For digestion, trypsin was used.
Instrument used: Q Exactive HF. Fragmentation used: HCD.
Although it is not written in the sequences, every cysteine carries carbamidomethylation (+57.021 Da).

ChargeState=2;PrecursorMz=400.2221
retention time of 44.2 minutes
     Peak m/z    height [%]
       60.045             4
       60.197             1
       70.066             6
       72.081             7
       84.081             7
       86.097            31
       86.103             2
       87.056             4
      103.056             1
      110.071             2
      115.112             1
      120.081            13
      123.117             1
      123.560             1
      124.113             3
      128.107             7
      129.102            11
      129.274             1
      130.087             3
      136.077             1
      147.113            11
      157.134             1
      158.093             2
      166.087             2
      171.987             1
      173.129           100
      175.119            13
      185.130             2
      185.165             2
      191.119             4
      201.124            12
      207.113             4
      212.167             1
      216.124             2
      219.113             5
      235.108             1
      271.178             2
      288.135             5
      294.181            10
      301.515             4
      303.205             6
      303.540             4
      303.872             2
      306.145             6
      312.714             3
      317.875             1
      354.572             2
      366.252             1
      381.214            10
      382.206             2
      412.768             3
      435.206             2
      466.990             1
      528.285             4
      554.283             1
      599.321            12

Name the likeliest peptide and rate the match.
SIAFSFK
Estimated probability: 0.99

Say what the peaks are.
147.113 y1 +K | 294.181 y2 +F | 381.214 y3 +S | 528.285 y4 +F | 599.321 y5 +A | 201.124 b2 +SI | 129.102 y1-18 | 130.087 y1-17 | 60.045 a1 | 173.129 a2 | 157.134 int(IA-28) | 185.130 int(IA) | 191.119 int(AF-28) | 207.113 int(FS-28) | 219.113 int(AF) | 235.108 int(FS) | 288.135 int(AFS-18) | 306.145 int(AFS) | 84.081 immonium K-17 | 86.097 immonium L/I | 120.081 immonium F

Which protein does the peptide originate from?
DUF8017 domain-containing protein (OGH68_05035, A0ABY6I1P7), residues 293 to 299.

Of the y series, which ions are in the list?
y1, y2, y3, y4 and y5.

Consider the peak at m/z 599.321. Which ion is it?
m/z 599.321 is y5: the last 5 residues (AFSFK), charge 1+.